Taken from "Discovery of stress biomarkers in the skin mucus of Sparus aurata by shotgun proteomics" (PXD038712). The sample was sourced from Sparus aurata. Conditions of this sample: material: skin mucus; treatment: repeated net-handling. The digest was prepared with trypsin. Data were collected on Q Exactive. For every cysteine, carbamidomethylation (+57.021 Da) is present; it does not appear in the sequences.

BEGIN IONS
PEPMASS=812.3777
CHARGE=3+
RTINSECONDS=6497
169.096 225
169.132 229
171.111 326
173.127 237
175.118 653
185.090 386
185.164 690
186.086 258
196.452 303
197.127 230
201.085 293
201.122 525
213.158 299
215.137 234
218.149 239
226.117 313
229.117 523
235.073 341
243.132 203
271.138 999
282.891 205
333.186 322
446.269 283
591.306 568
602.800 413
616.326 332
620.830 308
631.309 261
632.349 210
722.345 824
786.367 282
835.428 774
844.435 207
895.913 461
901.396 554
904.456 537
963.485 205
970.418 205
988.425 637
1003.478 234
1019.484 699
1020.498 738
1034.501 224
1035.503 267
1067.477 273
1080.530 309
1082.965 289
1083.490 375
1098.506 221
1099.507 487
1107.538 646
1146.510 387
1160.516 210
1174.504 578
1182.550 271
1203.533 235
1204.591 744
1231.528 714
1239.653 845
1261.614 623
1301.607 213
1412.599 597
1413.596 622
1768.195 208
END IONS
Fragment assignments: {"175.118": "y1+", "591.306": "y5+", "722.345": "y6+", "835.428": "y7+", "963.485": "y8+", "1020.498": "y9+", "1107.538": "y10+", "1204.591": "y11+", "602.800": "y11++", "1261.614": "y12+", "631.309": "y12++", "786.367": "b7+", "901.396": "b8+", "988.425": "b9+", "1174.504": "b10+", "1231.528": "b11+", "1003.478": "y9-NH3+", "970.418": "b9-H2O+", "1146.510": "a10+", "1203.533": "a11+"}
Candidates, best first:
1. VREATNDDSWGPSGQLMSEISR (0.99)
PTMs: none | Theoretical neutral mass: 2434.1183 Da | Precursor mass error: -2.9 ppm | Explained intensity: 39% | Backbone bonds with an ion: 12 of 21 | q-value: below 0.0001 | Source protein: Clathrin interactor 1a (clint1a, A0A671Z374) | Protein positions: 28-49 | Taxon: Sparus aurata | Neutral mass: 2434.111 Da | Residues the ladder does not order: V1-D7, S18-S21